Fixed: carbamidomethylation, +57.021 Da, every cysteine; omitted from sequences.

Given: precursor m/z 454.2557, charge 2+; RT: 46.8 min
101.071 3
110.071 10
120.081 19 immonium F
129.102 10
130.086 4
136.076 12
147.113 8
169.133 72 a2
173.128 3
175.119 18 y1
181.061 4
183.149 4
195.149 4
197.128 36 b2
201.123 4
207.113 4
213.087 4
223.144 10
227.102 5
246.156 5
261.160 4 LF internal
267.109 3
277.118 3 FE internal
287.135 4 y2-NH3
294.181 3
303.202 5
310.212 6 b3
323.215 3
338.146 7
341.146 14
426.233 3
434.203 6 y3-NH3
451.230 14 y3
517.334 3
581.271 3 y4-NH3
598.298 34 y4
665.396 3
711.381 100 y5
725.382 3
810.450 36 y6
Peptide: PVLFFER
How sure: 80%
Lower-ranked matches: something unlisted (confidence 20%)
Observed mass: 906.497 Da

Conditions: The sample is from Homo sapiens. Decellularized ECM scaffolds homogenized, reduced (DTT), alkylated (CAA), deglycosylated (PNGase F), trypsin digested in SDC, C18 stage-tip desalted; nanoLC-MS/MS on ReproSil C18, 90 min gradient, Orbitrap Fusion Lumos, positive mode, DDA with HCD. Digestion of the proteins employed trypsin. The fragmentation method was HCD, and the measurements were made on Orbitrap Fusion Lumos.